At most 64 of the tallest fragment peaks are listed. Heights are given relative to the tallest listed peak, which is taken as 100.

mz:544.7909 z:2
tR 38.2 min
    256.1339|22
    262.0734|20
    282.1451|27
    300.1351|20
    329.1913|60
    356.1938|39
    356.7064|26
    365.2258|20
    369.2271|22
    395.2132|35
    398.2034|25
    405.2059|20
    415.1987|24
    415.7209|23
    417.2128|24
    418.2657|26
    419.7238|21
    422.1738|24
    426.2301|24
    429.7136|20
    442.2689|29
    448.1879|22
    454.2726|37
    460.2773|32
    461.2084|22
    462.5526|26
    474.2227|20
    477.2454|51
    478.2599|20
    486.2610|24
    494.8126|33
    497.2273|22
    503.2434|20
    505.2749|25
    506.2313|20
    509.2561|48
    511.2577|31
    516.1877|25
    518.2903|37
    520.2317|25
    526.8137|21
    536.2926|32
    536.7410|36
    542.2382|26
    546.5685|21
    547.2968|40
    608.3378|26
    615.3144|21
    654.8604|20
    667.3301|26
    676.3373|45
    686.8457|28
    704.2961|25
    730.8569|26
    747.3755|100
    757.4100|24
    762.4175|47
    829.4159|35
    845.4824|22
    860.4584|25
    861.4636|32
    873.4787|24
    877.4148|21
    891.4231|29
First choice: EVLAEAFPGR [90%]
Explained intensity: 15% | Measured neutral mass: 1087.567 Da | Order not fixed by the main ion series: E1-V2, A6-F7, P8-R10
Annotated peaks: 329.1913 [y3], 547.2968 [y5], 676.3373 [y6], 747.3755 [y7], 860.4584 [y8]

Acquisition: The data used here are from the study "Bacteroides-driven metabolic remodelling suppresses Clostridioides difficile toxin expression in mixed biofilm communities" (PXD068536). Sample source (organism): Phocaeicola dorei CL02T00C15. The sample: strain: CL02T00C15; medium: SAB+ broth. enzyme=trypsin. The experiment used timsTOF Pro as its mass spectrometer.